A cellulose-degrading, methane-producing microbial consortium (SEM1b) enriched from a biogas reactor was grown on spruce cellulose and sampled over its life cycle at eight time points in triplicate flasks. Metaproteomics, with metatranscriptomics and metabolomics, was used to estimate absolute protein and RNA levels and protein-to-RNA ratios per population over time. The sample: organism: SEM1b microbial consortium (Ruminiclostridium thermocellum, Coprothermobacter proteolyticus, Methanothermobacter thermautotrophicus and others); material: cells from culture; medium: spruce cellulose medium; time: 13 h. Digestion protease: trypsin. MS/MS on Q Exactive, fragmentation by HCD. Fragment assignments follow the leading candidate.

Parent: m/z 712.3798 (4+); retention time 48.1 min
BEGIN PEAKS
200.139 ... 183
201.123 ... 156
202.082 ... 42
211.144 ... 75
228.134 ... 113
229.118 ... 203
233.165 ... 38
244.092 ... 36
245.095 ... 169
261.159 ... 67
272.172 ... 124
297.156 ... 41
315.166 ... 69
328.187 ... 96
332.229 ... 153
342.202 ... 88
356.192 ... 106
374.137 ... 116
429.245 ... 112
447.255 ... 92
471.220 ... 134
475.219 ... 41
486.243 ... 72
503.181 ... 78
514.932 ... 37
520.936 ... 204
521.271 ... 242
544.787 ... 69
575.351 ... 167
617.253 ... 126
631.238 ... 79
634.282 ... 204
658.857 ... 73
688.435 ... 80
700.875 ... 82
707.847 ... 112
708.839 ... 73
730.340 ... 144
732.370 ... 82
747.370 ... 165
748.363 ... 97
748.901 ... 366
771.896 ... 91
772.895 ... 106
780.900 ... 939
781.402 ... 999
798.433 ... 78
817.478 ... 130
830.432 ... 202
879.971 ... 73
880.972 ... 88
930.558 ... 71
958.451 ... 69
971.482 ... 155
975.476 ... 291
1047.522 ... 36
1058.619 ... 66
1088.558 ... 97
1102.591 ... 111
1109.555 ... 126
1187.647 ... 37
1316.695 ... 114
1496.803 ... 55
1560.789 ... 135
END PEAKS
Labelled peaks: 781.40 is y13^2 iso1, 780.90 is y13^2, 748.90 is y13-CH4SO^2, 975.48 is b8, 521.27 is y13^3 iso1, 634.28 is b5, 520.94 is y13^3, 229.12 is int LD, 830.43 is y14^2, 200.14 is a2, 245.10 is int PM(ox), 575.35 is y5, 747.37 is b6, 201.12 is int LD-CO, 332.23 is y3, 730.34 is b6-NH3, 1560.79 is y13, 471.22 is b4, 817.48 is y7, 617.25 is b5-NH3, 374.14 is int PM(ox)E, 1316.70 is y11, 228.13 is b2, 429.25 is y4-H2O, 356.19 is b3, 1088.56 is b9, 328.19 is int DIV, 447.26 is y4, 771.90 is y13-H2O^2, 342.20 is int ILD, 732.37 is y12^2, 688.44 is y6, 631.24 is int PM(ox)EEQ, 503.18 is int PM(ox)EE, 798.43 is y14-CH4SO^2, 658.86 is y11^2, 879.97 is y15^2, 930.56 is y8, 958.45 is b8-NH3, 1058.62 is y9, 1496.80 is y13-CH4SO, 244.09 is int QD
First choice: NLQDYILDIVVPM(ox)EEQIEIKDGKK (prob. 99%)
Calculated mass: 2845.4783 Da | Precursor error: +4.1 ppm | Backbone bonds with an ion: 18 of 23 | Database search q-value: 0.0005 | Protein match: Transcription termination/antitermination protein NusG (nusG, A3DIY9) | Species: Acetivibrio thermocellus | Neutral mass: 2845.490 Da | Residues the ladder does not order: N1-L2, L7-D8, G22-K24